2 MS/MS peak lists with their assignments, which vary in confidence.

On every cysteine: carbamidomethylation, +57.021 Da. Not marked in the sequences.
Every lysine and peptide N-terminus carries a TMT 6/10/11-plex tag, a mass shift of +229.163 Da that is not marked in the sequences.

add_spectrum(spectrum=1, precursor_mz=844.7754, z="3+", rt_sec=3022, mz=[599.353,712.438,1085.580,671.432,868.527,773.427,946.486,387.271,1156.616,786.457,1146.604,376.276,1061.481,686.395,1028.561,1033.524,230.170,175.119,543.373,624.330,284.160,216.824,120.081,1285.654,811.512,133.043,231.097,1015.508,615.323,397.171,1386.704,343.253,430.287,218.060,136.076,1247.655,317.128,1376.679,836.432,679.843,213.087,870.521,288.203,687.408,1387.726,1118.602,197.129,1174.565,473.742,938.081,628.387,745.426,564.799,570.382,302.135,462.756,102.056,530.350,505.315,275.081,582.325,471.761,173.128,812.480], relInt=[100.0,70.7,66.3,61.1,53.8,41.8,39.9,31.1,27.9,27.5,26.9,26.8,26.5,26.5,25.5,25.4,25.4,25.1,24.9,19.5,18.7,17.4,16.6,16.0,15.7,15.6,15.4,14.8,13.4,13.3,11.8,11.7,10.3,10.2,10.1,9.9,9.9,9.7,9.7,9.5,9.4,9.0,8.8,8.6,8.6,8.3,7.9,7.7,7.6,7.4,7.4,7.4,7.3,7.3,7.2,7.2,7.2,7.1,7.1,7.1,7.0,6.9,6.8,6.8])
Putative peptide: LSLQN(+0.98)CSLTEAGCGVLPDVLR
Certainty: 0.99
Close rivals: none close
Peak assignments:
ion	m/z
imm. E	102.056
imm. C(cam)	133.043
y(1)	175.119
internal PD	213.087
internal GC	218.060
cleaved tag	230.170
internal TE	231.097
internal GCG	275.081
y(2)	288.203
internal TEA	302.135
internal CGV	317.128
b(1)	343.253
y(3)	387.271
b(2)	430.287
b(3)	543.373
y(5)-NH3	582.325
y(5)	599.353
b(4)	671.432
y(6)	712.438
b(5)	786.457
y(7)	811.512
y(8)	868.527
b(6)	946.486
b(7)-H2O	1015.508
y(9)	1028.561
b(7)	1033.524
y(10)	1085.580
b(8)	1146.604
y(11)	1156.616
b(9)	1247.655
y(12)	1285.654
b(10)	1376.679
y(13)	1386.704

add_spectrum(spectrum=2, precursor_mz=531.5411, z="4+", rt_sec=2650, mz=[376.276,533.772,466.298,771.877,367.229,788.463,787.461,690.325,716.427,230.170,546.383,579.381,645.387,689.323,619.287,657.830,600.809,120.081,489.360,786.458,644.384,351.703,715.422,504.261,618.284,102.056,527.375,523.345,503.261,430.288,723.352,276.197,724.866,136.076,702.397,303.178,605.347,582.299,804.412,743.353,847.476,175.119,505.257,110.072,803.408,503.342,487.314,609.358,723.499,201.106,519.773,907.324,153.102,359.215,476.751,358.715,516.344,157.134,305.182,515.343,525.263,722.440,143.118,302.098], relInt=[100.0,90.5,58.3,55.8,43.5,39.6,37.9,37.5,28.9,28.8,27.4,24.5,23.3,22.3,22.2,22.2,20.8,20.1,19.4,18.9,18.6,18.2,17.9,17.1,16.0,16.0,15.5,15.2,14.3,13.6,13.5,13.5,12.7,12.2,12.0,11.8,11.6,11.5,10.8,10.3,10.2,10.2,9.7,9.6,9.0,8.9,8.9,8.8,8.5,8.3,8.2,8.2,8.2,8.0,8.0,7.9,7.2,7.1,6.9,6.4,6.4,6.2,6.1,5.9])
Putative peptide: ELHLN(+0.98)DNPLGDEGLK
Certainty: 0.80
Close rivals: ELHLNDN(+0.98)PLGDEGLK [0.15]
The fragments leave the site open.
Peak assignments for the leading candidate:
ion	m/z
imm. E	102.056
imm. H	110.072
cleaved tag	230.170
internal GDE	302.098
b(3) 2+	305.182
b(1)	359.215
y(1)	376.276
b(6) 2+	476.751
y(2)	489.360
b(7)-NH3 2+	525.263
b(7) 2+	533.772
y(3)	546.383
b(8) 2+	582.299
b(3)	609.358
b(4)	722.440
b(11) 2+	724.866
y(6)	847.476

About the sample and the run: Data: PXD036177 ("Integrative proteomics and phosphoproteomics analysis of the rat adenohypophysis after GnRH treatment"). Material from Rattus norvegicus was analysed. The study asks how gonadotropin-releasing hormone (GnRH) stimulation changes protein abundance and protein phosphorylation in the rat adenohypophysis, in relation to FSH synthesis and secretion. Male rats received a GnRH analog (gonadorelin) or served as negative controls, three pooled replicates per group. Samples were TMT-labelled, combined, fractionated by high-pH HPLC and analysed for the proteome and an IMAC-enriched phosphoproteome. The sample: material: adenohypophysis; multiplexed conditions: negative control and GnRH (gonadorelin) treated. The protein sample was treated with trypsin for digestion. Fragmentation was carried out by HCD, with Q Exactive HF as the instrument.